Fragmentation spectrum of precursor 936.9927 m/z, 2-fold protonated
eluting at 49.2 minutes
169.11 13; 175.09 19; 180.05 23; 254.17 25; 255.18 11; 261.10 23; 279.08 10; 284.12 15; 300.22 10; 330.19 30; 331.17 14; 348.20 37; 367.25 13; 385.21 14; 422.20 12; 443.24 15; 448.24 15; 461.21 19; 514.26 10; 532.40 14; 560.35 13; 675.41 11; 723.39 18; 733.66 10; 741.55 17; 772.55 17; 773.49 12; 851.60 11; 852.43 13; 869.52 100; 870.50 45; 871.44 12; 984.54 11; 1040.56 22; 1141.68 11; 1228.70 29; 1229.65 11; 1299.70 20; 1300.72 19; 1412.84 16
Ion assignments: b2 at 261.10; b3-H2O or y3-NH3 at 330.19; b3 at 348.20; b4-H2O at 443.24; y4 at 448.24; b4 at 461.21; y6 at 675.41; y7 at 772.55; y8-NH3 at 852.43; y8 at 869.52; y8 isotope at 870.50; y10 at 1040.56; y11 at 1141.68; y12 at 1228.70; y12 isotope at 1229.65; y13 at 1299.70; y13 isotope at 1300.72; y14 at 1412.84
Suggested sequence: LM(+15.99)SLLASTGNPPNITAEK, probability 99%
Modifications: oxidation on M2
Molecular formula: C80H137N21O28S
Calculated mass: 1871.9663 Da
Precursor mass error: +2.4 ppm
Cleavages seen: 11 of 17
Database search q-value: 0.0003
Source protein: Uncharacterized protein (Tb10.26.0440, Q389J4)

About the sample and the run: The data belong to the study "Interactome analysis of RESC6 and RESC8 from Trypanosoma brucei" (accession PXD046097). The biological material was derived from Trypanosoma brucei. The sample: strain: procyclic form 29-13; material: mitochondrial extract; extract: streptavidin pulldown of biotinylated proteins; genotype: RESC6-TurboID, RESC14 RNAi. Digestion enzyme: trypsin. Precursors were fragmented using HCD; instrument: Orbitrap Fusion Lumos. Fragment m/z values are accurate only to about 0.5.